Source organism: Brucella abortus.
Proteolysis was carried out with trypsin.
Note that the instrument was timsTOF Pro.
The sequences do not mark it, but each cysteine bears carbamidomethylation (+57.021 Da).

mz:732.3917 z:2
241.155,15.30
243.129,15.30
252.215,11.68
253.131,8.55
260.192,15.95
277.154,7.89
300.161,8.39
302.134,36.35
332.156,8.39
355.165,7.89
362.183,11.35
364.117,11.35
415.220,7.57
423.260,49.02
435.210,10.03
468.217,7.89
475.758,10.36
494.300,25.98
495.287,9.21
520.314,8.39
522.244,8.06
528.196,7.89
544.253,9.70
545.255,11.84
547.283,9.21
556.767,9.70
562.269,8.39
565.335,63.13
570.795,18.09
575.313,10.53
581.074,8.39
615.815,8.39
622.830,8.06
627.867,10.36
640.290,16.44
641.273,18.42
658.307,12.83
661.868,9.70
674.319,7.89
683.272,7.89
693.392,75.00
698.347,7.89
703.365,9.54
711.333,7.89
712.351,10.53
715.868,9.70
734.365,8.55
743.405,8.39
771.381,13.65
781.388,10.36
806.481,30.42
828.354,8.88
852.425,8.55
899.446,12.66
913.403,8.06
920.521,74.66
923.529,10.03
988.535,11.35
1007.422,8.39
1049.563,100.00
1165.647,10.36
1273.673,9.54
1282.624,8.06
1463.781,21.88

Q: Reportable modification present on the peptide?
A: None to report.

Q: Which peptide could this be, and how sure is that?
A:
#1 TAELENLQAAYLK (0.99)

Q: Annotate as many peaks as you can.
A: 260.192 = y2+, 423.260 = y3+, 494.300 = y4+, 565.335 = y5+, 693.392 = y6+, 806.481 = y7+, 920.521 = y8+, 1049.563 = y9+, 302.134 = b3+, 415.220 = b4+, 544.253 = b5+, 658.307 = b6+, 771.381 = b7+, 899.446 = b8+, 1273.673 = y11-H2O+, 640.290 = b6-H2O+, 641.273 = b6-NH3+, 1463.781 = prec+, 277.154 = internal YL

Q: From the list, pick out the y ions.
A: y2, y3, y4, y5, y6, y7, y8 and y9.

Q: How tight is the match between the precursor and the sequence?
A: Theoretical m/z 732.3907; mass error +1.4 ppm.